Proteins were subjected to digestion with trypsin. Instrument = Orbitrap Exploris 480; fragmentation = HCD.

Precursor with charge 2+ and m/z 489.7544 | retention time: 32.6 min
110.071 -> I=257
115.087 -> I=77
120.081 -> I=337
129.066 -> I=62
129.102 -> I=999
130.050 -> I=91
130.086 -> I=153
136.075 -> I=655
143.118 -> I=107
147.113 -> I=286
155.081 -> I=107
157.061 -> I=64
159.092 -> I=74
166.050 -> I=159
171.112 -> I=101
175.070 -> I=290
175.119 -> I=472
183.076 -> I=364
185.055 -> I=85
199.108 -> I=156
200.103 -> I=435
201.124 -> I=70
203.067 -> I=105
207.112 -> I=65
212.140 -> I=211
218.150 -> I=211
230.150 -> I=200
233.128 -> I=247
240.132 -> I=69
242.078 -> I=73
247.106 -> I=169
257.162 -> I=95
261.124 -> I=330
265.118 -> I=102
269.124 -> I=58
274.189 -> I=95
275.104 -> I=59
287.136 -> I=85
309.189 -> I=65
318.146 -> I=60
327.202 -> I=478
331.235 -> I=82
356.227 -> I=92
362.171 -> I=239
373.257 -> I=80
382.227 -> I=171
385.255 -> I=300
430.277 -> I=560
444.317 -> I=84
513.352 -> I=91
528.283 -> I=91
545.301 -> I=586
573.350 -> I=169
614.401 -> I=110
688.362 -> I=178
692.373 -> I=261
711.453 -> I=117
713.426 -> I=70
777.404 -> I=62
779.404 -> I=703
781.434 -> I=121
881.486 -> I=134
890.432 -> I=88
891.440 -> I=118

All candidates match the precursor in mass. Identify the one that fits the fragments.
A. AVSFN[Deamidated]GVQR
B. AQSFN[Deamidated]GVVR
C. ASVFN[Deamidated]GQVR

B (AQSFN[Deamidated]GVVR). b and y ions matched in the spectrum: 2 for A, 9 for B and 2 for C.

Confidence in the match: high
Assignments: immonium F (120.08), y1 (175.12), b2-NH3 (183.08), b2 (200.10), y2-NH3 (257.16), b3-H2O (269.12), y2 (274.19), b3 (287.14), y3-NH3 (356.23), y3 (373.26), y4 (430.28), y5-NH3 (528.28), y5 (545.30), y6 (692.37), y7 (779.40), y8-NH3 (890.43)